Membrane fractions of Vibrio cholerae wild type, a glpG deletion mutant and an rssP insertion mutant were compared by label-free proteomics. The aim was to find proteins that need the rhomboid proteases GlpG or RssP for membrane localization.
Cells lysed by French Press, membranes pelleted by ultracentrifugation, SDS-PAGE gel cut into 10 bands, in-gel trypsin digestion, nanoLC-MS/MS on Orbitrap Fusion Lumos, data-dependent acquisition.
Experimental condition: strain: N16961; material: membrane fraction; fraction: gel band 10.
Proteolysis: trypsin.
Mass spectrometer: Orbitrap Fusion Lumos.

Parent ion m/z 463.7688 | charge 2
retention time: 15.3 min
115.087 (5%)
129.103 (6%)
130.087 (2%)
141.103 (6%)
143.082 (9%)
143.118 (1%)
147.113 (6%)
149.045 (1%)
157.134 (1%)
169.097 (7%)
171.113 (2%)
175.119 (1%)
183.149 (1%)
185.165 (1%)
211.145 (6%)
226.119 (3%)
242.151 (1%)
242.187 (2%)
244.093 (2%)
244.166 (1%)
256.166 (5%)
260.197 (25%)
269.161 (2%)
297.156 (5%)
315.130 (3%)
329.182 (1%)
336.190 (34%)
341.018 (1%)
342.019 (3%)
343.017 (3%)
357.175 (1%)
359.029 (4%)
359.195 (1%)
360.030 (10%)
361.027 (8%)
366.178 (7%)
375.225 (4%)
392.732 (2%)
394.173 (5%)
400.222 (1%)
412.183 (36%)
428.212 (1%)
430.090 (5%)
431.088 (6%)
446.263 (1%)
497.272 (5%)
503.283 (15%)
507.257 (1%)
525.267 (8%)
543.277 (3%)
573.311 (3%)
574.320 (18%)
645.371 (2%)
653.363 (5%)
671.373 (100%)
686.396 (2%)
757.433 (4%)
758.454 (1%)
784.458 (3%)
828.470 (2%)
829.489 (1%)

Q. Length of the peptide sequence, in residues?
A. The peptide has 10 residues.

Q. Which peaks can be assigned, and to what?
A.
147.113 y1
260.197 y2
375.225 y3
446.263 y4
503.283 y5
574.320 y6
671.373 y7
336.190 y7++
784.458 y8
392.732 y8++
143.082 b2
256.166 b3
129.103 y1-H2O
130.087 y1-NH3
242.187 y2-H2O
653.363 y7-H2O
115.087 a2
141.103 internal-PA-CO
169.097 internal-PA
183.149 internal-IP-CO
211.145 internal-IP
226.119 internal-PAG
244.093 internal-GAD
297.156 internal-PAGA
315.130 internal-AGAD
357.175 internal-GADL
412.183 internal-PAGAD
525.267 internal-PAGADL

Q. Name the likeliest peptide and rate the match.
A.
1. AAIPAGADLK (99%)

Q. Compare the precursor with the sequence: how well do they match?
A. Theory gives m/z 463.7689; the error is then -0.3 ppm.

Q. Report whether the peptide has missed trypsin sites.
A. Zero.